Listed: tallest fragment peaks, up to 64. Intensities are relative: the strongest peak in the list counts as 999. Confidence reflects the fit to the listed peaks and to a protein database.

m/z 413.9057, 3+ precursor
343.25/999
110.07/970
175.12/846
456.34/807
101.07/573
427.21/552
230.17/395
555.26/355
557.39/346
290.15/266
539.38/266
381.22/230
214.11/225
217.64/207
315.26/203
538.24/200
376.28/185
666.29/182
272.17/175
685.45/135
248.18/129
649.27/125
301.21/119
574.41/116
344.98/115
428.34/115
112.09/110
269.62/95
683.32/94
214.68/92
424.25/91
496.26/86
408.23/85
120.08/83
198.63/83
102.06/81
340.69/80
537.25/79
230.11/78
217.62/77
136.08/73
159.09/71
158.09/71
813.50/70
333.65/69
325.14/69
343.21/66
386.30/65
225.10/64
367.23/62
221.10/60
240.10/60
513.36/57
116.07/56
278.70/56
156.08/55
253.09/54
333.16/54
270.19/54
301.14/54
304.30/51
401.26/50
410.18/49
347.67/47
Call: (tmt)-LITQQHDR, probability 99%
Modified residues: a TMT 6/10/11-plex tag on the N-terminus | Formula: C50[13C]4H91N16[15N]O16 | Calculated mass: 1238.6934 Da | Explained intensity: 73% | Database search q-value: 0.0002 | Protein: GRIP and coiled-coil domain-containing protein 1 (Gcc1, A6IEA5) | Position in protein: 229-236 | Residues the ladder does not order: none
Fragment assignments: 175.12 [y1] | 290.15 [y2] | 427.21 [y3] | 214.11 [y3++] | 555.26 [y4] | 683.32 [y5] | 343.25 [b1] | 456.34 [b2] | 557.39 [b3] | 685.45 [b4] | 813.50 [b5] | 158.09 [y1-NH3] | 410.18 [y3-NH3] | 537.25 [y4-H2O] | 538.24 [y4-NH3] | 269.62 [y4-NH3++] | 666.29 [y5-NH3] | 333.16 [y5-H2O++] | 333.65 [y5-NH3++] | 539.38 [b3-H2O] | 315.26 [a1] | 428.34 [a2] | 408.23 [p-NH3+++] | 225.10 [internal HD-CO] | 230.11 [internal TQ] | 253.09 [internal HD] | 101.07 [immonium Q] | 110.07 [immonium H] | 112.09 [immonium R-NH3] | 230.17 [intact tag]

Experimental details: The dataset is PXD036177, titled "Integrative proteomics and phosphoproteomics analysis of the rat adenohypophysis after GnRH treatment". Organism: Rattus norvegicus. Sample conditions: material: adenohypophysis; multiplexed conditions: negative control and GnRH (gonadorelin) treated. Peptides were produced with trypsin as the protease. Instrument used: Q Exactive HF. Fragmentation used: HCD.